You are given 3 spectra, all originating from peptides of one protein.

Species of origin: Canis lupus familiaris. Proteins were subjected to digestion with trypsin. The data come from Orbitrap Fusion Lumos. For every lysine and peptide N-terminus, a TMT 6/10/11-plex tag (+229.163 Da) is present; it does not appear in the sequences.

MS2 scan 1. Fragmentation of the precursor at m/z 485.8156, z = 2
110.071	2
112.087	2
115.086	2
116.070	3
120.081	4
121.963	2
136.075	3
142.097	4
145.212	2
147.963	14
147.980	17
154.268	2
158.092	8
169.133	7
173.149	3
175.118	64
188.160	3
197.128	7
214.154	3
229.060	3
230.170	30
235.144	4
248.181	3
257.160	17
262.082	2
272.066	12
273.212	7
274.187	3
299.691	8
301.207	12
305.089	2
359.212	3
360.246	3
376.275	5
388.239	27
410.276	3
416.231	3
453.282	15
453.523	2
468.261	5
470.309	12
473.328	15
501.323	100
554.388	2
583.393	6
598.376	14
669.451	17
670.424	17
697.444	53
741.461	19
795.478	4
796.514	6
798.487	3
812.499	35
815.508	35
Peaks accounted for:
- 112.087: imm(R-NH3)
- 158.092: y1-NH3
- 169.133: PV-CO internal
- 175.118: y1
- 197.128: PV internal
- 230.170: cleaved tag
- 257.160: y2-NH3
- 273.212: a1
- 274.187: y2
- 301.207: b1
- 360.246: a2
- 388.239: b2
- 453.282: y4-NH3
- 470.309: y4
- 473.328: a3
- 501.323: b3
- 583.393: y5
- 598.376: b4
- 669.451: a5
- 670.424: y6
- 697.444: b5
- 796.514: b6
Putative IDs:
1. ASLPVVR | almost certain

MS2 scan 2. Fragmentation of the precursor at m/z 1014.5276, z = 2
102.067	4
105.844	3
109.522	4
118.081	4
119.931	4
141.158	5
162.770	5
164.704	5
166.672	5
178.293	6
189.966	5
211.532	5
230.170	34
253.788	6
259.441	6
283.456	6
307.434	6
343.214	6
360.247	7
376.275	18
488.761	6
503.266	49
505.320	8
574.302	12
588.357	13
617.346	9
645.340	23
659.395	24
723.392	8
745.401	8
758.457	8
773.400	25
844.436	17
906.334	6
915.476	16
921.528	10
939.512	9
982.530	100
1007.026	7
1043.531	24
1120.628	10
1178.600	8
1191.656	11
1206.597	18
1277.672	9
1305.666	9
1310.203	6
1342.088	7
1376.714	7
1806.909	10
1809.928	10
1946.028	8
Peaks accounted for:
- 230.170: cleaved tag
- 360.247: a2
- 376.275: y1
- 503.266: b3
- 505.320: y2
- 574.302: b4
- 588.357: y3-CH4SO
- 617.346: a5
- 645.340: b5
- 659.395: y4-CH4SO
- 723.392: y4
- 745.401: a6
- 758.457: y5-CH4SO
- 773.400: b6
- 844.436: b7
- 915.476: b8
- 921.528: y6-CH4SO
- 982.530: p-CH4SO²⁺
- 1043.531: b9
- 1120.628: y8-CH4SO
- 1178.600: a10
- 1191.656: y9-CH4SO
- 1206.597: b10
- 1277.672: a11
- 1305.666: b11
- 1376.714: b12
Putative IDs:
1. GTDAAQAAQYVAM(+15.99)EK | almost certain

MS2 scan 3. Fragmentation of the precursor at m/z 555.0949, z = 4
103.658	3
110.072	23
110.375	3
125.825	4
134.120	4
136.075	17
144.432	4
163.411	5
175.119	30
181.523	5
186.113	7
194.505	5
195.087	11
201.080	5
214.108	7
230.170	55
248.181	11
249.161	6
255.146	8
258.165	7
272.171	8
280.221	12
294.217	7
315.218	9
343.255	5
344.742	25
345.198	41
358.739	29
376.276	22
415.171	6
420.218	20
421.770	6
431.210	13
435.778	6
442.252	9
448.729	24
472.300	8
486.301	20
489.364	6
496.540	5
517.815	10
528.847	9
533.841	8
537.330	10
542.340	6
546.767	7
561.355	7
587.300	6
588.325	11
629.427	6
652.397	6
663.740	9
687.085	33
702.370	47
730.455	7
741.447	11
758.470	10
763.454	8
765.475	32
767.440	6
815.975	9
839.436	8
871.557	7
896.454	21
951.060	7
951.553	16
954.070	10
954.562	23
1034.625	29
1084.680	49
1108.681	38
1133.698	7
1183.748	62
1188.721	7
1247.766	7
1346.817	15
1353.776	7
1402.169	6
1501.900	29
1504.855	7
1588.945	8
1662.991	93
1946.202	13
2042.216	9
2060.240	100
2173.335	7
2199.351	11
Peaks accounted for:
- 136.075: imm(Y)
- 175.119: y1
- 230.170: cleaved tag
- 255.146: y2-NH3
- 272.171: y2
- 294.217: b1²⁺
- 315.218: y3²⁺
- 358.739: b2²⁺
- 435.778: b4²⁺
- 486.301: b5²⁺
- 517.815: y6²⁺
- 533.841: b6-H2O²⁺
- 629.427: y3
- 730.455: b9²⁺
- 741.447: y4-NH3
- 758.470: y4
- 763.454: YIEK internal
- 815.975: y12²⁺
- 871.557: y5
- 954.562: b5-NH3
- 1034.625: y6
- 1084.680: b6
- 1133.698: y7
- 1183.748: b7
- 1346.817: b8
- 1501.900: y11
- 1588.945: b10
- 1946.202: b11
Putative IDs:
1. KEPGTLVYIEKPR | almost certain

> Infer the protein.
KIAA1217 (KIAA1217, A0A8P0S9T5).